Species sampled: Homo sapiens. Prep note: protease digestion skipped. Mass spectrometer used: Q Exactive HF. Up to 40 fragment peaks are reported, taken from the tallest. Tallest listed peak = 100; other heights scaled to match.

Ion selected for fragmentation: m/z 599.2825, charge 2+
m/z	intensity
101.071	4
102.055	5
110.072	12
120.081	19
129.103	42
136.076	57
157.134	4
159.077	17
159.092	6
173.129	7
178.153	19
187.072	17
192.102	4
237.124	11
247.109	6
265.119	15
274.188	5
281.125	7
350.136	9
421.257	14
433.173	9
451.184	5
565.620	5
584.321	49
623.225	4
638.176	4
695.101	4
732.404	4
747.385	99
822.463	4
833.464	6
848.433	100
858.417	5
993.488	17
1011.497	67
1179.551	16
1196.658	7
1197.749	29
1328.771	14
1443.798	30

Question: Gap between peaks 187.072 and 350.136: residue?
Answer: The gap is 163.064, which matches tyrosine (Y), residue mass 163.063.

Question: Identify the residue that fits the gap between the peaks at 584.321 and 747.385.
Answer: The match is tyrosine (Y): gap 163.064, residue mass 163.063.

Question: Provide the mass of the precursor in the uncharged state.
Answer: The expression (m/z − 1.00728) × 2 evaluates to 1196.550 Da.

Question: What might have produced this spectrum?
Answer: GEYTYYFRV (high, 99%)

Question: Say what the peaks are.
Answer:
ion	m/z
y(6)	848.433
y(5)	747.385
y(7)	1011.497
Imm-Y	136.076
y(4)	584.321
Imm-F	120.081
y(7)-H2O	993.488
a(2)	159.077
b(2)	187.072
internal YT	265.119
y(3)	421.257
internal YT-CO	237.124
b(4)-H2O	433.173
b(3)	350.136
internal YT-H2O	247.109
y(2)	274.188
Imm-E	102.055
b(4)	451.184

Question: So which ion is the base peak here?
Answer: That peak, m/z 848.433, is y(6): the last 6 residues (TYYFRV), charge 1+.

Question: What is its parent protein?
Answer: Cation-independent mannose-6-phosphate receptor (IGF2R, P11717), residues 1253 to 1261.

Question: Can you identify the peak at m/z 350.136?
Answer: m/z 350.136 = b(3); the first 3 residues (GEY), charge 1+.